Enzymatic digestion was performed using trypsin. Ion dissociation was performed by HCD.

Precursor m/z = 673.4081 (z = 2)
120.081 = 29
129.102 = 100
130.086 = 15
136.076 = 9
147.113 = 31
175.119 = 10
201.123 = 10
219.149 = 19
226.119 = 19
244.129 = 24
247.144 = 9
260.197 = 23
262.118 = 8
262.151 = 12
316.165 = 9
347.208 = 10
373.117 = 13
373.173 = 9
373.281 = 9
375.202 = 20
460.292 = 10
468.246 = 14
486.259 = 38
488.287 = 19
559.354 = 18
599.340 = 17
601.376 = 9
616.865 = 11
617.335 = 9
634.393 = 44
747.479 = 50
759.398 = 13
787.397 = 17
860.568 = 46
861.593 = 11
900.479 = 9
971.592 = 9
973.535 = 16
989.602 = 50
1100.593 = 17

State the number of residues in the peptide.
It has 12 residues.

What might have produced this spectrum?
- IDKEILGGFIIK: 0.99

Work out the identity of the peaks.
147.113 is y1; 260.197 is y2; 373.281 is y3; 634.393 is y6; 747.479 is y7; 860.568 is y8; 989.602 is y9; 559.354 is y10²⁺; 616.865 is y11²⁺; 486.259 is b4; 599.340 is b5; 973.535 is b9; 129.102 is y1-H2O; 130.086 is y1-NH3; 971.592 is y9-H2O; 468.246 is b4-H2O; 201.123 is a2; 244.129 is internal DK; 262.118 is internal GGF; 373.173 is internal DKE; 375.202 is internal LGGF; 120.081 is immonium F

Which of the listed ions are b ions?
b4, b5 and b9.